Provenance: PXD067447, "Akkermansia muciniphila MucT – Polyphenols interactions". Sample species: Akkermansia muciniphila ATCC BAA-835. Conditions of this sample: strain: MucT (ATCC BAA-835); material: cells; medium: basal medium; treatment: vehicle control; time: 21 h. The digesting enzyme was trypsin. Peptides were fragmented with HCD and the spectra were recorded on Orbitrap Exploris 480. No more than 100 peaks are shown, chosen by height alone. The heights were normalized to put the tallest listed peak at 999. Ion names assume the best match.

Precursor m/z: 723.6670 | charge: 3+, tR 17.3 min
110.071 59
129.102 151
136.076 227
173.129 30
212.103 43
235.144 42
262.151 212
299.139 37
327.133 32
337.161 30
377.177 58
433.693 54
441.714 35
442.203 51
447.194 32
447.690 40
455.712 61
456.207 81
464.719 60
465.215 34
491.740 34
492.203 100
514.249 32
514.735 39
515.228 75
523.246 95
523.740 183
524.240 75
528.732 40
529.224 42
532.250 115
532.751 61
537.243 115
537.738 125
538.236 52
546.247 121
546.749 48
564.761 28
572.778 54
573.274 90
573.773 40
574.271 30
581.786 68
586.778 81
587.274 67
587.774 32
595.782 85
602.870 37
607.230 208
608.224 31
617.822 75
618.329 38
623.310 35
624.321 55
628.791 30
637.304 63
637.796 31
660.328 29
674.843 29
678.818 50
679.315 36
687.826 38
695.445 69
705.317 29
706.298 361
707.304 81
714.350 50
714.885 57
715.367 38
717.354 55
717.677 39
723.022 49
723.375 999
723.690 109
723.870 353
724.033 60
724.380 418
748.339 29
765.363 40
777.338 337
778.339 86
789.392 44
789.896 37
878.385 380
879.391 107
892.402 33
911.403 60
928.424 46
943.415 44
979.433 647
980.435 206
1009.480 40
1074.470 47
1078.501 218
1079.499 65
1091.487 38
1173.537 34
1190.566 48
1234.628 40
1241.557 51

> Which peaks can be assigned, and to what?
mz,ion
110.071,immonium H
136.076,immonium Y
262.151,y2
299.139,int. YY-CO
327.133,int. YY
337.161,b3
377.177,y3
455.712,b8-H2O²⁺
456.207,b8-NH3²⁺
464.719,b8²⁺
492.203,y4
537.243,b9-H2O²⁺
537.738,b9-NH3²⁺
538.236,b9-NH3²⁺ M+1
546.247,b9²⁺
546.749,b9²⁺ M+1
586.778,b10-H2O²⁺
595.782,b10²⁺
607.230,y5
637.304,b6
637.796,b11-NH3²⁺
687.826,b12-H2O²⁺
706.298,y6
707.304,y6 M+1
748.339,b7-NH3
765.363,b7
777.338,y7
778.339,y7 M+1
878.385,y8
879.391,y8 M+1
911.403,b8-NH3
928.424,b8
979.433,y9
980.435,y9 M+1
1074.470,b9-NH3
1078.501,y10
1079.499,y10 M+1
1091.487,b9
1173.537,b10-NH3
1190.566,b10
1241.557,y11

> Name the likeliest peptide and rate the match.
QAHKDGQYYVTTAVDDDSR
Conf.: confident